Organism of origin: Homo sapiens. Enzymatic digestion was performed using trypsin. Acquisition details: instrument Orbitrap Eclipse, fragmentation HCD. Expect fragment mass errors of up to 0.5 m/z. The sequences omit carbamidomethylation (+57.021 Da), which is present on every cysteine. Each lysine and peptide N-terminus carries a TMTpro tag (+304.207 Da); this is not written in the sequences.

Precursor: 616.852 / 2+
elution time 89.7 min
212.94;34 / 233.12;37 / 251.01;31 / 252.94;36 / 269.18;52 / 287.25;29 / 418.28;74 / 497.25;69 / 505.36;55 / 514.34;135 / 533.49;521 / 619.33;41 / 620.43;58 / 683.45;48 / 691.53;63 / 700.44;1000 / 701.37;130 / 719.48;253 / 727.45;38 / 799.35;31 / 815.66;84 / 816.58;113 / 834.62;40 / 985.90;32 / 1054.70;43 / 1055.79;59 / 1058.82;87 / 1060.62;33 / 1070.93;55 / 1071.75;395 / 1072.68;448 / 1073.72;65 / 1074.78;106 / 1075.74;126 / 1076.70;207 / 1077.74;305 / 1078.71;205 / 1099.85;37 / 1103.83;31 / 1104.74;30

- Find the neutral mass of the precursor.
  1231.689 Da, found by subtracting 1.00728 from the m/z and multiplying the difference by 2.

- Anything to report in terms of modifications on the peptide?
  No reportable modification.

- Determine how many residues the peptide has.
  Length: 7 residues.

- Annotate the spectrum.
  y4 514.34, y5 700.44, y6 815.66, b1 418.28, b2 533.49, b3 719.48, b4 816.58, b6 1058.82, y2-NH3 287.25, y4-NH3 497.25, y5-NH3 683.45, a2 505.36, a3 691.53, y5 13C 701.37

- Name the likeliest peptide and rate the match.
  LDWPIER
Confidence: confident